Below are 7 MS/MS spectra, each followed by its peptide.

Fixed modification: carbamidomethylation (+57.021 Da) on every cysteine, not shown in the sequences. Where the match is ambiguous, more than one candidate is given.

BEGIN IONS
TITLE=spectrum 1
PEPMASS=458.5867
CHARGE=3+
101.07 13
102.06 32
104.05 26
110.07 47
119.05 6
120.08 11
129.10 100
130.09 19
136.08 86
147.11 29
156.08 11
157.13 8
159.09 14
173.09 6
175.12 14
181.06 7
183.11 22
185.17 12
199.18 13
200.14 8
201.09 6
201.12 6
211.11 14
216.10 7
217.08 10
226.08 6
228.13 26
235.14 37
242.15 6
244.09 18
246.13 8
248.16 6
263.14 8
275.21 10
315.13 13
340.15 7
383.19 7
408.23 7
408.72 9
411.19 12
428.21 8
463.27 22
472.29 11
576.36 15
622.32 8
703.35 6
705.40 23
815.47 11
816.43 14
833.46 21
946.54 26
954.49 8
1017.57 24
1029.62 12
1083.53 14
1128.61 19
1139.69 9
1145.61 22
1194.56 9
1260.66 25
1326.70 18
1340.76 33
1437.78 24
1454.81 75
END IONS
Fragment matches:
  129.10 y1-18
  102.06 immonium E
  147.11 y1
  104.05 immonium M
  946.54 y8
  228.13 b2
  1260.66 y11
  1017.57 y9
  705.40 y6
  463.27 y4
  833.46 y7
  1128.61 y10-18
  130.09 y1-17
  576.36 y5
  211.11 b2-17
  816.43 y7-17
  315.13 internal-NEA
  101.07 immonium Q
  411.19 b4-17
  275.21 y2
  408.72 y7-17^2+
  622.32 y11-17^2+
  428.21 b4
  200.14 a2
  408.23 y7-18^2+
  340.15 b3-17
Best candidate: LNEALQELGMKK (confidence 99%)
Mods: none
Monoisotopic mass: 1372.7384 Da
Share of listed intensity explained: 46%
Bonds covered: 10 of 11
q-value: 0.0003
Protein: Serpin domain-containing protein (NEMVEDRAFT_v1g122048, A7SKW7)
Measured neutral mass: 1372.738 Da

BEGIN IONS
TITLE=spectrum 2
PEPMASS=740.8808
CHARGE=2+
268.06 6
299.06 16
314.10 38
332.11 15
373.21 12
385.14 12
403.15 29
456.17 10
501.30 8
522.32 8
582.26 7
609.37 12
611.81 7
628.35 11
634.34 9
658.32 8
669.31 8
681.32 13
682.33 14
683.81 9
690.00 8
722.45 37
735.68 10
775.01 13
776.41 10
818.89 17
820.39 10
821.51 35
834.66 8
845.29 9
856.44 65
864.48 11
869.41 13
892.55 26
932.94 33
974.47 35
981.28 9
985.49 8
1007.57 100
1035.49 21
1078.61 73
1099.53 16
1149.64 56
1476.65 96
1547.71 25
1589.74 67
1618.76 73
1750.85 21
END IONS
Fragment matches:
  1007.57 y9
  1078.61 y10
  1149.64 y11
  314.10 b3-18
  722.45 y6
  821.51 y7
  403.15 b4
  892.55 y8
  332.11 b3
  609.37 y5
  385.14 b4-18
  456.17 b5-18
  522.32 y4
Best candidate: DSEAADAVLSYLVK (confidence 99%)
Mods: none
Monoisotopic mass: 1479.7457 Da
Share of listed intensity explained: 39%
Bonds covered: 8 of 13
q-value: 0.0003
Protein: Homologous-pairing protein 2 homolog (NEMVEDRAFT_v1g197451, A7RI40)
Measured neutral mass: 1479.747 Da

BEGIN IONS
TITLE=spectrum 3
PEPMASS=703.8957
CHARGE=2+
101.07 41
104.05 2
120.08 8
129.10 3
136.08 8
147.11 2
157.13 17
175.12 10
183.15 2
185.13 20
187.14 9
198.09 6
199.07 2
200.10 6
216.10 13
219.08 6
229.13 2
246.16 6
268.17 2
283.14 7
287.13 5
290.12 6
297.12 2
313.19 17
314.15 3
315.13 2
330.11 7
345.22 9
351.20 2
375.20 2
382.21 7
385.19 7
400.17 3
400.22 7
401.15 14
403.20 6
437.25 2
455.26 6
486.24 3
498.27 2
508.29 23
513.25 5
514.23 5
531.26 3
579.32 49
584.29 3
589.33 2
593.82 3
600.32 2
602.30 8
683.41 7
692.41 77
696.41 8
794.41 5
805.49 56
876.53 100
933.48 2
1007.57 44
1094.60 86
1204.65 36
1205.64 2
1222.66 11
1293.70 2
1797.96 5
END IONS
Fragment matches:
  876.53 y8
  1094.60 y10
  692.41 y6
  805.49 y7
  579.32 y5
  1007.57 y9
  101.07 immonium Q
  1204.65 y11-18
  508.29 y4
  185.13 b2
  157.13 a2
  313.19 b3
  216.10 internal-QS
  1222.66 y11
  175.12 y1
  345.22 y3
  136.08 immonium Y
  602.30 b6
  400.22 b4
  382.21 b4-18
  290.12 internal-SMA
  403.20 internal-SMAI
  198.09 internal-QS-18
  219.08 internal-SM
  200.10 internal-AQ
  246.16 y2
  287.13 internal-AQS
  514.23 b5-17
  513.25 b5-18
  531.26 b5
  584.29 b6-18
  229.13 y2-17
  1205.64 y11-17
  1293.70 y12
  104.05 immonium M
Best candidate: LAQSMAILAYVAR (confidence 99%)
Mods: none
Monoisotopic mass: 1405.7752 Da
Share of listed intensity explained: 85%
Bonds covered: 12 of 12
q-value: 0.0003
Protein: Glutathione transferase (NEMVEDRAFT_v1g113255, A7SCI4)
Measured neutral mass: 1405.777 Da

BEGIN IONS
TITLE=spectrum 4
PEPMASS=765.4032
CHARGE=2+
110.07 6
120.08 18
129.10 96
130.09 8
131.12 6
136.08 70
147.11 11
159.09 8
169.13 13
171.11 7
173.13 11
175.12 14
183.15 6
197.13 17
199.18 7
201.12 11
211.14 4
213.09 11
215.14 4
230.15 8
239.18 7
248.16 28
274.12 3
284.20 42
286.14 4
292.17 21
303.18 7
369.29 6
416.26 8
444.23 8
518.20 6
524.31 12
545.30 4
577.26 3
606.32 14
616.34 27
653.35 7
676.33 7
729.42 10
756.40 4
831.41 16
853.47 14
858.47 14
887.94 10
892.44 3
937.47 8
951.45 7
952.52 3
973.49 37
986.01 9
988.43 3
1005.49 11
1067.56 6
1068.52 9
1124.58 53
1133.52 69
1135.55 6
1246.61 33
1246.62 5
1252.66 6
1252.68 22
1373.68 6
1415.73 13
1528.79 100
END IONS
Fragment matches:
  1133.52 y9
  284.20 b3
  973.49 y8
  1246.61 y10
  616.34 y5
  858.47 y7
  175.12 y1
  729.42 y6
  444.23 internal-GIIC
  416.26 y3
  171.11 b2
  303.18 y2
  545.30 y4
  756.40 prec-18^2+
Best candidate: LGIICDEIAELQR (confidence 99%)
Mods: only the fixed ones
Monoisotopic mass: 1528.7919 Da
Share of listed intensity explained: 28%
Bonds covered: 11 of 12
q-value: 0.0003
Protein: 54 kDa nucleoporin (NEMVEDRAFT_v1g165839, A7S346)
Measured neutral mass: 1528.792 Da

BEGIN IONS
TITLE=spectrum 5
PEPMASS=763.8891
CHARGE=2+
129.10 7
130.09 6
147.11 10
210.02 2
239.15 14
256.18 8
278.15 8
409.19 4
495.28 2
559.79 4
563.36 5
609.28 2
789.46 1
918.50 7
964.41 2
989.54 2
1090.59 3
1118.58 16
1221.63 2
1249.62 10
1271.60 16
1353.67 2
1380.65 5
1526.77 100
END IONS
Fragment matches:
  1526.77 prec
  1118.58 b10
  1271.60 y11
  239.15 b2-17
  147.11 y1
  1249.62 b11
  256.18 b2
  278.15 y2
  129.10 y1-18
  918.50 b8
  130.09 y1-17
  563.36 b5
  1380.65 b12
  559.79 b10^2+
  409.19 y3
  1090.59 a10
  495.28 b9^2+
  1221.63 a11
  989.54 b9
  964.41 y8
  789.46 b7
Best candidate: VRPPLPEEAEMMK (confidence 99%)
Mods: none
Monoisotopic mass: 1525.7633 Da
Share of listed intensity explained: 97%
Bonds covered: 8 of 12
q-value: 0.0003
Measured neutral mass: 1525.764 Da

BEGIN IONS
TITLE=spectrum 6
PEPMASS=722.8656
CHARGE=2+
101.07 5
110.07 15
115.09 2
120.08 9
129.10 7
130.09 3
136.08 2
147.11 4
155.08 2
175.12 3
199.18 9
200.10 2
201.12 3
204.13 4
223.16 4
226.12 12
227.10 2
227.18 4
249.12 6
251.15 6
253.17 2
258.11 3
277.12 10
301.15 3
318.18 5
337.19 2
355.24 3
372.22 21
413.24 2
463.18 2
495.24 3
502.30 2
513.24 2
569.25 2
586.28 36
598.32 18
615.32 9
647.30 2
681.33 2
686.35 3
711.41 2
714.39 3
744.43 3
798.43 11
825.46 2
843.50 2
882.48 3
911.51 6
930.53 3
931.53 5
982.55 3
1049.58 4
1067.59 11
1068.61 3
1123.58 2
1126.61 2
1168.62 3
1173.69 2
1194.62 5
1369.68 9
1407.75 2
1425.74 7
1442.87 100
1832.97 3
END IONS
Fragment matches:
  586.28 y5
  798.43 y7
  277.12 b2
  120.08 immonium F
  249.12 a2
  911.51 y8
  258.11 internal-ADA
  175.12 y1
  982.55 y9
  1168.62 y11
  647.30 b6
  569.25 y5-17
  413.24 internal-DALL
  463.18 b4
Best candidate: FEADALLVPPGCR (confidence 99%)
Mods: only the fixed ones
Monoisotopic mass: 1443.7180 Da
Share of listed intensity explained: 23%
Bonds covered: 6 of 12
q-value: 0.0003
Protein: Uncharacterized protein (NEMVEDRAFT_v1g181774, A7RTM2)
Measured neutral mass: 1443.717 Da

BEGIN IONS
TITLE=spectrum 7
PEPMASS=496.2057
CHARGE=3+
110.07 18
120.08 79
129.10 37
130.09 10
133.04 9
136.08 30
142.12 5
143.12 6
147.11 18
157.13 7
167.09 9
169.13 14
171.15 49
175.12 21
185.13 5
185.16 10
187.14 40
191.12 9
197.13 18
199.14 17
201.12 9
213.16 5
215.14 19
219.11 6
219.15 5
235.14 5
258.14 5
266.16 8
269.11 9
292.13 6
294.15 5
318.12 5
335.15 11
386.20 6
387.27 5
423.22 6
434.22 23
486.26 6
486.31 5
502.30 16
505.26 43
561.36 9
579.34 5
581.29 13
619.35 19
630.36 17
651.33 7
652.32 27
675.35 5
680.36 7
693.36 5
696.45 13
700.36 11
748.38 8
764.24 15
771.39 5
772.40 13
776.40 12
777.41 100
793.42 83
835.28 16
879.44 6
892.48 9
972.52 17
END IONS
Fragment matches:
  120.08 immonium F
  505.26 y4
  136.08 immonium Y
  652.32 y5
  434.22 y3
  175.12 y1
  110.07 immonium H
  835.28 b7
  764.24 b6
  335.15 y2
  269.11 b2
  133.04 immonium C(cam)
  318.12 y2-17
Best candidate: MHGYCDAFAVCR (confidence 99%)
Mods: only the fixed ones
Monoisotopic mass: 1485.5952 Da
Share of listed intensity explained: 29%
Bonds covered: 7 of 11
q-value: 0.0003
Measured neutral mass: 1485.595 Da

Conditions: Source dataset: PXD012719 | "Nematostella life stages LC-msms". This sample is of Nematostella vectensis origin. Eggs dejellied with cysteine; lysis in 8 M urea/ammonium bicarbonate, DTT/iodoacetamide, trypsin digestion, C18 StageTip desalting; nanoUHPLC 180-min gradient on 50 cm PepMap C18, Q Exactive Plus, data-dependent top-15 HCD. Digestion protease: trypsin. Fragments with a clear isotope pattern were recalculated as singly charged ions.